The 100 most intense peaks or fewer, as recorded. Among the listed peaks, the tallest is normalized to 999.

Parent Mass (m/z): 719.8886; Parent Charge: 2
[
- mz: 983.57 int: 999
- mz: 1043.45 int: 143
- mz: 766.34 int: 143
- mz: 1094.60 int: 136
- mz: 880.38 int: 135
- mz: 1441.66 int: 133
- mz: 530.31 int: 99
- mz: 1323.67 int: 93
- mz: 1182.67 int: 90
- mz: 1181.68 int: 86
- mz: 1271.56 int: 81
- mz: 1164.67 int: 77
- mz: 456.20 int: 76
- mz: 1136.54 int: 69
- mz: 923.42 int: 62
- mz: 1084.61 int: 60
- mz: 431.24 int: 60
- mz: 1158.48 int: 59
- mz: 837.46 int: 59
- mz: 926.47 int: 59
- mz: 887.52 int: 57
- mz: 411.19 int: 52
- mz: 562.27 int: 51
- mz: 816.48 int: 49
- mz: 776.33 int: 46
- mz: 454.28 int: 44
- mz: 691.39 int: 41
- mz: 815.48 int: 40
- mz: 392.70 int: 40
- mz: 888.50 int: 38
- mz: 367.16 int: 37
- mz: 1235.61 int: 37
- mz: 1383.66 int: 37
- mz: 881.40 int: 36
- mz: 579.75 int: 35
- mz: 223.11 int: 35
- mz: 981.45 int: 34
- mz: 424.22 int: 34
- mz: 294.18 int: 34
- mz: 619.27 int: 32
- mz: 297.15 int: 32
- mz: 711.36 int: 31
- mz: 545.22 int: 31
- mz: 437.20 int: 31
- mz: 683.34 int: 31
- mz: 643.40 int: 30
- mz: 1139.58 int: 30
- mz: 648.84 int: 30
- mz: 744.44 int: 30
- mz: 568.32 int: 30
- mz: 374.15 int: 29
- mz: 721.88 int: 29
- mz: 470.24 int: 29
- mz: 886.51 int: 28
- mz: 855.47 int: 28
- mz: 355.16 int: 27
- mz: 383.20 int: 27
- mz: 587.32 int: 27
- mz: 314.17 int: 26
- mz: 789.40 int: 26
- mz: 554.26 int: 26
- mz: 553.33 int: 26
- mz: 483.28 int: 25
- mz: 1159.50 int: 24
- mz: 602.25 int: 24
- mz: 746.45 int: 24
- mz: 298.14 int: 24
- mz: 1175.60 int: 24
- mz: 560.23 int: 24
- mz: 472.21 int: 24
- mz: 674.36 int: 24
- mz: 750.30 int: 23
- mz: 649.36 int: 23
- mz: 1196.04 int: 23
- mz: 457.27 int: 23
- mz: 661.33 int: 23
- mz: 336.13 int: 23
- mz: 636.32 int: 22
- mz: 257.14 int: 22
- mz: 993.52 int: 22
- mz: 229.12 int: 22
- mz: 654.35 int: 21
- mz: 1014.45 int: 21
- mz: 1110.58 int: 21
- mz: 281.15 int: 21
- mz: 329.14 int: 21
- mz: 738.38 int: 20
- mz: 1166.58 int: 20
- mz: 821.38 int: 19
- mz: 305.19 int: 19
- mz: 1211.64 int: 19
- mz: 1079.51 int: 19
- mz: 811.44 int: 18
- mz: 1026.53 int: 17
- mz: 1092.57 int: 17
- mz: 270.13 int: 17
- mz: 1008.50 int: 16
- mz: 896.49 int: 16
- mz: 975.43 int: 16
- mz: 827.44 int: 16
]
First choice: AADPTPAATIVHFK (confidence 0.99)
Mods: none | Calculated mass: 1437.7616 Da | Matched intensity: 37% | Cleavages seen: 11 of 13 | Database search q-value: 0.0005 | Precursor neutral mass: 1437.763 Da | Peptide ends: one end was not made by the enzyme | Order taken from the database: F13-K14
Ions assigned:
- 294.18: y2
- 355.16: b4
- 411.19: int. DPTP
- 431.24: y3
- 456.20: b5
- 483.28: y9-H2O++
- 530.31: y4
- 553.33: int. PAATIV
- 643.40: y5
- 648.84: y12++
- 711.36: prec-NH3++
- 744.44: y6
- 815.48: y7
- 886.51: y8
- 983.57: y9
- 1084.61: y10
- 1181.68: y11
- 1182.67: y11 isotope

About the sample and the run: The sample analysed here came from Homo sapiens. Protease used: trypsin. Data acquired on timsTOF Pro. Charge deconvolution was applied to those fragments whose charge was readable.